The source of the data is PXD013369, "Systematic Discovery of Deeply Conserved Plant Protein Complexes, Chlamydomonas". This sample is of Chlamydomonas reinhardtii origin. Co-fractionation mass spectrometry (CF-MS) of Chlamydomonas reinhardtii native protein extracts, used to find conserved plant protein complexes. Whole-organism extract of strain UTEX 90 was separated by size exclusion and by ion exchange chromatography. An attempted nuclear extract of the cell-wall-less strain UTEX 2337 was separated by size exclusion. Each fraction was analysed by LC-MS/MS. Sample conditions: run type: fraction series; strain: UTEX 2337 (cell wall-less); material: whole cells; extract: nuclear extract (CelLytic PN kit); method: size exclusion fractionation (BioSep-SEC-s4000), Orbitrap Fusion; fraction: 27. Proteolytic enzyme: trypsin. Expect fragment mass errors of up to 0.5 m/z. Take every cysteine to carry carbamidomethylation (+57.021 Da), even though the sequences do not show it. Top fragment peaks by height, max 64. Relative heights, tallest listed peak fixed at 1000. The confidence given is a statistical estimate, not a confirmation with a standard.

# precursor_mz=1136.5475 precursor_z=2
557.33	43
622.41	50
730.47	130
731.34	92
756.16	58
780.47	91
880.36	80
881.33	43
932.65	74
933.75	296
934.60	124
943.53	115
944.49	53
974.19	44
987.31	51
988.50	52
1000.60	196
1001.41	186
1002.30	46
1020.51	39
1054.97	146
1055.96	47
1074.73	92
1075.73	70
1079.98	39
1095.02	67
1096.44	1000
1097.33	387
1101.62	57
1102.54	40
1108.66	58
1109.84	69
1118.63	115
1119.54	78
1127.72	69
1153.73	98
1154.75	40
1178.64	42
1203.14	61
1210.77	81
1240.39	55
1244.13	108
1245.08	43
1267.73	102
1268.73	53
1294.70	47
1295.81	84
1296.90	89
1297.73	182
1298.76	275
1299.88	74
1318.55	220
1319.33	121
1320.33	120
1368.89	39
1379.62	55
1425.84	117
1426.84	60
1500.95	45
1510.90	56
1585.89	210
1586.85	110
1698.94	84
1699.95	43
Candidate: QGVSAMICGTGGPIYSAYVQGR - strong, 90%
Modifications: only the fixed ones | Molecular formula: C97H154N28O31S2 | Intensity explained: 24% | Cleavages seen: 10 of 21 | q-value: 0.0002 | Protein's organism: Chlamydomonas reinhardtii | Neutral mass: 2271.080 Da
Fragment matches:
557.33,b6-NH3
622.41,y5
780.47,y7
943.53,y8
944.49,y8 13C
988.50,b10-NH3
1101.62,b12-H2O
1119.54,b12
1127.72,precursor-H2O^2
1153.73,y10
1154.75,y10 13C
1210.77,y11
1267.73,y12
1268.73,y12 13C
1368.89,y13
1425.84,y14
1426.84,y14 13C
1585.89,y15
1586.85,y15 13C
1698.94,y16
1699.95,y16 13C